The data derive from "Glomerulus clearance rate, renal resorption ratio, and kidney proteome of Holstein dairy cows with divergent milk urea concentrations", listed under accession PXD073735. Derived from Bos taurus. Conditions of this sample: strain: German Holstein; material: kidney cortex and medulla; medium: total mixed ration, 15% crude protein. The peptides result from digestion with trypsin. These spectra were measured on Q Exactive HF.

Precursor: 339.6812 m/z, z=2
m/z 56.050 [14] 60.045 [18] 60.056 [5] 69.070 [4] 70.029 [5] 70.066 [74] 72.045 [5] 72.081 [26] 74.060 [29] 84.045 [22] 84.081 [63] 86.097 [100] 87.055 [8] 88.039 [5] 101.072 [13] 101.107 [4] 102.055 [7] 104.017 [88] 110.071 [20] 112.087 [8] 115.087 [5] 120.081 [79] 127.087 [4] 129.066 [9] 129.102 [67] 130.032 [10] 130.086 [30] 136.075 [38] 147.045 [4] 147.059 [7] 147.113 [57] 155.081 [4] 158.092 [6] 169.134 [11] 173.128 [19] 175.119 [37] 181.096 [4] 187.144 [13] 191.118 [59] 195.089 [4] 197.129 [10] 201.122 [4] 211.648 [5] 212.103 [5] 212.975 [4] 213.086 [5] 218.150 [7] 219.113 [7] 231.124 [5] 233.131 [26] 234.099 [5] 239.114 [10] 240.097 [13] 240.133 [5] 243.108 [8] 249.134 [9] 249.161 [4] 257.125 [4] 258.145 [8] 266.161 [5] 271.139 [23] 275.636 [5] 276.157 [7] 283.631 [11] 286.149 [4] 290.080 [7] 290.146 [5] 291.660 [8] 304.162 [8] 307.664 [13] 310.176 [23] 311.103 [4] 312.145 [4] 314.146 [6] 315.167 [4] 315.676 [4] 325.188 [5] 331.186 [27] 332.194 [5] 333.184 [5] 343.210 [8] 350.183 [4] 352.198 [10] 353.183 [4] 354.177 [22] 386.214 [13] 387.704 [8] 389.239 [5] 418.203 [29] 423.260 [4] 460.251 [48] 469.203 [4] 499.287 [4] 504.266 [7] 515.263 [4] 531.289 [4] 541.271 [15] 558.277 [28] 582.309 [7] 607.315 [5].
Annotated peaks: Imm-K-NH3 (84.081), Imm-N (87.055), Imm-K (101.107), Imm-F (120.081), y1-H2O (129.102), y1-NH3 (130.086), y1 (147.113), a2 (191.118), y2-NH3 (201.122), y2 (218.150), b2 (219.113), internal GAN (243.108), internal ANA (257.125), y6^2 (304.162), internal GANA (314.146), y3-NH3 (315.167), y3 (332.194), y5 (460.251), y6 (607.315)
Top candidate: AFGANAK 0.95
Mods: none | Error: -2.7 ppm | Matched intensity: 31% | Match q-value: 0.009 | Taxon: Bos taurus | Stretches of unproven order: G3-A4